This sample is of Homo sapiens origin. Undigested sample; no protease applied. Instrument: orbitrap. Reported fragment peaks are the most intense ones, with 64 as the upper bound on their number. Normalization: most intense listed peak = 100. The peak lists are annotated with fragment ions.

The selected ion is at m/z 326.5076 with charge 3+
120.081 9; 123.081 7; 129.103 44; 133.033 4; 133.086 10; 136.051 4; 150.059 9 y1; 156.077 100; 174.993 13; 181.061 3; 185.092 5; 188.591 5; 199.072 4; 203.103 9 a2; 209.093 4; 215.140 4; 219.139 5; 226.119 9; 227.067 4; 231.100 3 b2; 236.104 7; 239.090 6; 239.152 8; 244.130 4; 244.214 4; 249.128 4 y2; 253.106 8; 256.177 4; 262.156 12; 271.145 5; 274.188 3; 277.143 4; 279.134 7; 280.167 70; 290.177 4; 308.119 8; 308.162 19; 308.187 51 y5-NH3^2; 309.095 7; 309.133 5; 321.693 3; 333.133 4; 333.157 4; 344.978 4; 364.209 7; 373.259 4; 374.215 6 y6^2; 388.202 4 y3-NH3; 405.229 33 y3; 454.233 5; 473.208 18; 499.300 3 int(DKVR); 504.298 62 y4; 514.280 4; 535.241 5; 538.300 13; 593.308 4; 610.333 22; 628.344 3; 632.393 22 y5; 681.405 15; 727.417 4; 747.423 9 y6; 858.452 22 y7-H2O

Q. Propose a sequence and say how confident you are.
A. TEDKVRVM [99%]

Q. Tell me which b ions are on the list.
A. b2.

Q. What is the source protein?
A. Caspase-4 (CASP4, P49662), residues 50 to 57.

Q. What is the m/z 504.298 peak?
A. Assignment for m/z 504.298: y4, i.e. the last 4 residues (VRVM), charge 1+.

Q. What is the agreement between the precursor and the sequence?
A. The mass error is -0.2 ppm, as the calculated m/z is 326.5077.